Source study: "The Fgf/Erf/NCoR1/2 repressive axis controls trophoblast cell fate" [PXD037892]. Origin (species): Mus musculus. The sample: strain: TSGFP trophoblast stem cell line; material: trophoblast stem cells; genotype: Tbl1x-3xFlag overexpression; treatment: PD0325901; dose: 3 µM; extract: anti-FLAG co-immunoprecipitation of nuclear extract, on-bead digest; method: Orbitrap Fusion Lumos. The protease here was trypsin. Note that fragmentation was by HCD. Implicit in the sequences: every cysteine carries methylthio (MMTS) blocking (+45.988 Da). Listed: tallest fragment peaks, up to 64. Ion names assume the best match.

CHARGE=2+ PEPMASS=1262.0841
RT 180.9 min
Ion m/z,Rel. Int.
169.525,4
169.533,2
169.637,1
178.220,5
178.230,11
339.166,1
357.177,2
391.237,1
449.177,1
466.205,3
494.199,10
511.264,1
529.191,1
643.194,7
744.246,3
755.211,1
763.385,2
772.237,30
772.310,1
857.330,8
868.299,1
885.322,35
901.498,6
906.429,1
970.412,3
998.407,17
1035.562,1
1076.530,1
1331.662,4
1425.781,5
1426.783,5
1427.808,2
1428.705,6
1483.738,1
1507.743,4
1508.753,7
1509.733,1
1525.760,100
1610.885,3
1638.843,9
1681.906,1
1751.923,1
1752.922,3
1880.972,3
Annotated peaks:
  906.43 y10
  1076.53 y12 +GL
  1331.66 y15 +APS
  1428.71 y16 +P
  1525.76 y17 +P
  763.39 y17^2
  1638.84 y18 +L
  1751.92 y19 +L
  1880.97 y20 +E
  494.20 b4
  643.19 b5 +C
  772.24 b6 +E
  885.32 b7 +L
  998.41 b8 +L
  1507.74 y17-18
  755.21 b6-17
  868.30 b7-17
  466.21 a4
  744.25 a6
  857.33 a7
  970.41 a8
  529.19 internal HCEL
  1508.75 y17-18 isotope
  1752.92 y19 isotope
Best match: [+42.0106]-AENHCELLPPAPSGLGAGLGGGLCR (confidence 0.90)
Modifications: acetylation on the N-terminus; Chemical formula: C105H171N31O33S4; Calculated monoisotopic mass: 2522.1538 Da; Mass error: -0.1 ppm; Protein: BTB/POZ domain-containing protein KCTD5 (Kctd5, Q8VC57); Protein's organism: Mus musculus; Order not shown by the fragments: A1-H4, A11-S13, G14-L15, G16-R25